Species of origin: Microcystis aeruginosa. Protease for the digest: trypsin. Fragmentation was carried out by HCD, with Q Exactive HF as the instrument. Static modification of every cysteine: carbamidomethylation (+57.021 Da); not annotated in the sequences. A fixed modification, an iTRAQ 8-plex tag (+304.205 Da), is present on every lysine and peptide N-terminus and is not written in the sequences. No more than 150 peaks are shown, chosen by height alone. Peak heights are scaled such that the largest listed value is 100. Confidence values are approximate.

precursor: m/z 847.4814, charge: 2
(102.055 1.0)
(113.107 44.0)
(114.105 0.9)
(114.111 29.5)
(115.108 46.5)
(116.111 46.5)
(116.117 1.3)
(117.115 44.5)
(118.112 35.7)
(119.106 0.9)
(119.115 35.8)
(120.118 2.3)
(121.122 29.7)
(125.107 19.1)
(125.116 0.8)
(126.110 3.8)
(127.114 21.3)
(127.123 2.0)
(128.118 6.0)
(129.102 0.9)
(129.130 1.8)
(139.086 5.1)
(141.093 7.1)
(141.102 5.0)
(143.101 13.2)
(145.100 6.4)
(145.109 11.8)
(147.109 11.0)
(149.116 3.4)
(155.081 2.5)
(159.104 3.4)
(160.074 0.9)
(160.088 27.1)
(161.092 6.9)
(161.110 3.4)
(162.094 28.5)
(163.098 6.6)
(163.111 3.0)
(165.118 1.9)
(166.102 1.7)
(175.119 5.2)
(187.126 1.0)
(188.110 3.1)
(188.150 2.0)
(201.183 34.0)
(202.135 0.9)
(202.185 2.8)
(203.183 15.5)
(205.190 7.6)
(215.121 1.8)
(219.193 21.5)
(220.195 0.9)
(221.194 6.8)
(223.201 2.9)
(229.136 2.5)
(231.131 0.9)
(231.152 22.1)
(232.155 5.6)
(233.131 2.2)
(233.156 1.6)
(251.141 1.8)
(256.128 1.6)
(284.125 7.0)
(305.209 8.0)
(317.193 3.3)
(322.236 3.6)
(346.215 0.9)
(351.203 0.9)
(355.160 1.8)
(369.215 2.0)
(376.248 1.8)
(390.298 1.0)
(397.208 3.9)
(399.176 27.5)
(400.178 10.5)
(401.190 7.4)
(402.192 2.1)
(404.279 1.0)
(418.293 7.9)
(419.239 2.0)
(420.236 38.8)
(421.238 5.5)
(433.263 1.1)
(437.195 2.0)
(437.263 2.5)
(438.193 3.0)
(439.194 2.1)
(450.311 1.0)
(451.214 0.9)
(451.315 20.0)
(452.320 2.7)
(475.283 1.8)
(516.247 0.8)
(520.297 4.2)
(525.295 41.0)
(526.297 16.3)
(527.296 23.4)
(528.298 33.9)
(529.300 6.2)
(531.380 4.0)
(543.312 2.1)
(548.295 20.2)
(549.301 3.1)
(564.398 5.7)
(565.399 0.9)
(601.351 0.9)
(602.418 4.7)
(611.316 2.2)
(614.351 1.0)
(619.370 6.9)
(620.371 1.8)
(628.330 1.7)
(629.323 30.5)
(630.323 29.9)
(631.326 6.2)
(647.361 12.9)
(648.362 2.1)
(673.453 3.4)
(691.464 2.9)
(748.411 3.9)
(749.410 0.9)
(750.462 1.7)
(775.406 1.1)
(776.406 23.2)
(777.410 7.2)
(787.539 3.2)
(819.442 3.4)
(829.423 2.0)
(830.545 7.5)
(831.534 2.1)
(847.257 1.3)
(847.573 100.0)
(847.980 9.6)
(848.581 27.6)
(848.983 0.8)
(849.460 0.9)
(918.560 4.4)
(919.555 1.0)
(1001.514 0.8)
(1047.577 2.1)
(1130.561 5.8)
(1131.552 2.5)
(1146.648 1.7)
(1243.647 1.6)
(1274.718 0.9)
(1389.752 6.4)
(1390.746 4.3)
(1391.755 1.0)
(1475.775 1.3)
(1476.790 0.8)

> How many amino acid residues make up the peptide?
Its length is 10 residues.

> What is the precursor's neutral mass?
Taking the proton mass 1.00728 off the m/z and then multiplying by 2 gives 1692.948 Da.

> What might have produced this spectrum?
{"DQVEAPGEIK": "firm"}

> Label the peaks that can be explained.
102.055 imm(E); 113.107 reporter; 114.105 reporter; 114.111 reporter; 115.108 reporter; 116.111 reporter; 116.117 reporter; 117.115 reporter; 118.112 reporter; 119.106 reporter; 119.115 reporter; 120.118 reporter; 121.122 reporter; 284.125 int(PGE); 305.209 cleaved tag; 355.160 int(EAPG); 397.208 int(VEAP); 420.236 b1; 421.238 b1 isotope; 451.315 y1; 452.320 y1 isotope; 520.297 a2; 548.295 b2; 549.301 b2 isotope; 564.398 y2; 565.399 y2 isotope; 619.370 a3; 620.371 a3 isotope; 647.361 b3; 648.362 b3 isotope; 748.411 a4; 749.410 a4 isotope; 750.462 y4; 776.406 b4; 777.410 b4 isotope; 829.423 b5-H2O; 918.560 y6; 1001.514 b7; 1130.561 b8; 1146.648 y8; 1243.647 b9; 1274.718 y9